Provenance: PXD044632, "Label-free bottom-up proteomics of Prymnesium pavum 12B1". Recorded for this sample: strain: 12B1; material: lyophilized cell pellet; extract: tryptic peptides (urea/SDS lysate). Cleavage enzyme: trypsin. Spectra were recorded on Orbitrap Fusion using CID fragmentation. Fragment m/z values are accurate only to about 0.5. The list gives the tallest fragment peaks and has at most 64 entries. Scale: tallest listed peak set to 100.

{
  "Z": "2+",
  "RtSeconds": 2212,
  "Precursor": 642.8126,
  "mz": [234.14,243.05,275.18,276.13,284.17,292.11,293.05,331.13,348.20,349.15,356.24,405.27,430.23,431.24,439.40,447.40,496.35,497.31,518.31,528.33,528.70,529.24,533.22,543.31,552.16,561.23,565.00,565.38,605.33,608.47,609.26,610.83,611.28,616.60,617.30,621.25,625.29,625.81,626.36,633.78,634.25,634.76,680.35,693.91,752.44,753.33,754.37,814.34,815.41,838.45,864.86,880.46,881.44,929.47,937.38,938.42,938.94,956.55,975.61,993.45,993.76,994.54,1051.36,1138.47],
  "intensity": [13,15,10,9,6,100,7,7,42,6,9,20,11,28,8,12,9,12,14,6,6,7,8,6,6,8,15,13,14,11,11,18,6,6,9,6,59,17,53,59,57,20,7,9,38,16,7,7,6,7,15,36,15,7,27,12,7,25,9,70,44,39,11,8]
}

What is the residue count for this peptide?
Number of residues: 11.

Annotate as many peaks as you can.
y2	234.14
b2-NH3	275.18
b2	292.11
y3-NH3	331.13
y3	348.20
b3	405.27
y4-NH3	430.23
y4	447.40
y9++	497.31
y5	518.31
b4	533.22
y10++	561.23
y6	605.33
precursor-H2O++	633.78
b5	680.35
y7	752.44
y7 isotope	753.33
b7	838.45
y8	880.46
y8 isotope	881.44
b8	937.38
b8 isotope	938.42
y9	993.45
b9	1051.36
b10	1138.47

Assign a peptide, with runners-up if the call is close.
YQLQM(ox)SAVNSK [0.99]

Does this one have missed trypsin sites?
No, none.

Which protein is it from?
Fibronectin type-III domain-containing protein (AB1Y20_008477, A0AB34ITZ6), residues 1630 to 1640.